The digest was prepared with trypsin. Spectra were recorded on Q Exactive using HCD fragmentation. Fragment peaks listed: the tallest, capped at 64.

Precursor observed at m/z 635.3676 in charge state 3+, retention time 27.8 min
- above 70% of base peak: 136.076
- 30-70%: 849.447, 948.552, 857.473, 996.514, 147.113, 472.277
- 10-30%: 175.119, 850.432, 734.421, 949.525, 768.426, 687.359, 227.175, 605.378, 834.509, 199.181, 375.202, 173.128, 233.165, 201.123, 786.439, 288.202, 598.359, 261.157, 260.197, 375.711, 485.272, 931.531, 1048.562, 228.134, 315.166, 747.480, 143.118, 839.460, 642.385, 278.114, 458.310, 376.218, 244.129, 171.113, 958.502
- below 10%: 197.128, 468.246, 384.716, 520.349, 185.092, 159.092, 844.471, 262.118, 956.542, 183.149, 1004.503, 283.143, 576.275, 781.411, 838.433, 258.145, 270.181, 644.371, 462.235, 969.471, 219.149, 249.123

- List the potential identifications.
  KIENLTSAVNSLNFIIK, probability 99%

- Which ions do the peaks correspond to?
  147.113: y1
258.145: int SAV
260.197: y2
315.166: int NSL
375.202: int LNF
384.716: b7-H2O^2
462.235: int SLNF
468.246: b4-NH3
485.272: b4
520.349: y4
598.359: b5
747.480: y6
768.426: b7-H2O
786.439: b7
834.509: y7
839.460: b8-H2O
857.473: b8
931.531: y8-NH3
948.552: y8
956.542: b9

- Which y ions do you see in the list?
  y1, y2, y4, y6, y7 and y8.